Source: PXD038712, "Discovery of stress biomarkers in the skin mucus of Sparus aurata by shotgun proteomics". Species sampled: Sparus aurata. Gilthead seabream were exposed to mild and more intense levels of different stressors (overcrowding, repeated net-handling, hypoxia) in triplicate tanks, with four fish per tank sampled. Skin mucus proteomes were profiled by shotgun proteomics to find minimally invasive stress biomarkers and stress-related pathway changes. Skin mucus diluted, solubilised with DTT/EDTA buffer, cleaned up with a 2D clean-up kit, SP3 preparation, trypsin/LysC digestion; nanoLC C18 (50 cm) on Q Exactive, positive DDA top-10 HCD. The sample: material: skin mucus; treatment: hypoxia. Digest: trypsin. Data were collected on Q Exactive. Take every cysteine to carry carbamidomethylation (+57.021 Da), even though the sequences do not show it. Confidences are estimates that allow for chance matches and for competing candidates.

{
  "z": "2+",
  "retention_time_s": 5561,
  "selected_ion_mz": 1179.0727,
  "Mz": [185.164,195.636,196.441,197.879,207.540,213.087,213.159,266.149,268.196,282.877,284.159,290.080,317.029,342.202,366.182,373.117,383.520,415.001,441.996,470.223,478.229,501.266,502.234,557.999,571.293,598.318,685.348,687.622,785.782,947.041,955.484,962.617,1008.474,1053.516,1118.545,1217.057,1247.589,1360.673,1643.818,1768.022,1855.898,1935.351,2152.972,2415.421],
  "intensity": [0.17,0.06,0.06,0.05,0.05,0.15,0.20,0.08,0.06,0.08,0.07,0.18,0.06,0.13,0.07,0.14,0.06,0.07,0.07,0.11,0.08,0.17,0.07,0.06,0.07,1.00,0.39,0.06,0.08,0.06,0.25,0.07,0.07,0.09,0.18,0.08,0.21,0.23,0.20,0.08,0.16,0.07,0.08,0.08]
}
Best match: LVECPDPSVLEYGNVSPPQEK, probability 0.99
Formula: C103H161N25O36S
Precursor mass error: +2.2 ppm
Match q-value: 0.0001
From protein: C3/C5 convertase (LOC115594248, A0A671VIF6)
Protein positions: 98-118
Taxon: Sparus aurata
Stretches of unproven order: L1-V2, P5-D6, P7-V9, G13-V15, P18-K21
Ions assigned: {"a2": 185.16, "internal PD": 213.09, "b2": 213.16, "internal PSV-18": 266.15, "internal PSV": 284.16, "internal EC": 290.08, "b3": 342.20, "internal CPD": 373.12, "y4": 501.27, "b4": 502.23, "y5": 598.32, "y6": 685.35, "y9": 955.48, "y18^2+": 1008.47, "y10": 1118.55, "y11": 1247.59, "y12": 1360.67, "y15": 1643.82, "y17": 1855.90}